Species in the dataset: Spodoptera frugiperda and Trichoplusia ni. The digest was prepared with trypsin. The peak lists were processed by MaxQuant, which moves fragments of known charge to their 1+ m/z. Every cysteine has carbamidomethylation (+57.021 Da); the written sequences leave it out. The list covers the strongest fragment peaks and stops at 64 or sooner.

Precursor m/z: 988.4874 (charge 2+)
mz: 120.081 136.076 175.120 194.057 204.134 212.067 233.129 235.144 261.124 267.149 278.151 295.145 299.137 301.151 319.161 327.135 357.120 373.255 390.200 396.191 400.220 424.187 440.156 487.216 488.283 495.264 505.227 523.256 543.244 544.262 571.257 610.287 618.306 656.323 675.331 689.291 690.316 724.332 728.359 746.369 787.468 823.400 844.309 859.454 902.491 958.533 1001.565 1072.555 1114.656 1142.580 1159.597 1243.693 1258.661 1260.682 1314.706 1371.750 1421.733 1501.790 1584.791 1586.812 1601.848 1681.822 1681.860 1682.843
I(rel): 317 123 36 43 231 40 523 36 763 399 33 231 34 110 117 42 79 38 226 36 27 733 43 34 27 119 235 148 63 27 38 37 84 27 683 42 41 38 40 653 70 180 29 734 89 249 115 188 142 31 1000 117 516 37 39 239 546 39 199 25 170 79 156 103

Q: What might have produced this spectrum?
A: FFPYYVSNVLAGLDADGK - good, 90%

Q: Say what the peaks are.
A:
1159.597 y12
261.124 PY internal
859.454 y9
424.187 PYY internal
675.331 y7
746.369 y8
1421.733 y14
233.129 PY-CO internal
1258.661 y13
267.149 a2
120.081 imm F
958.533 y10
505.227 y5
295.145 b2
204.134 y2
390.200 y4
1584.791 y15
1072.555 y11
1681.860 y16
523.256 PYYV internal
136.076 imm Y
319.161 y3
301.151 y3-H2O
618.306 y6
327.135 YY internal
728.359 y8-H2O
724.332 PYYVSN internal
571.257 FPYY internal
610.287 PYYVS internal
299.137 YY-CO internal
487.216 y5-H2O
1142.580 y12-NH3
400.220 VSNV internal
1586.812 b14

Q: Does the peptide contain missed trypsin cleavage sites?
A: Missed sites: 0.

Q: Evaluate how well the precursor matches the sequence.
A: Calculated m/z: 988.4936; error: -6.3 ppm.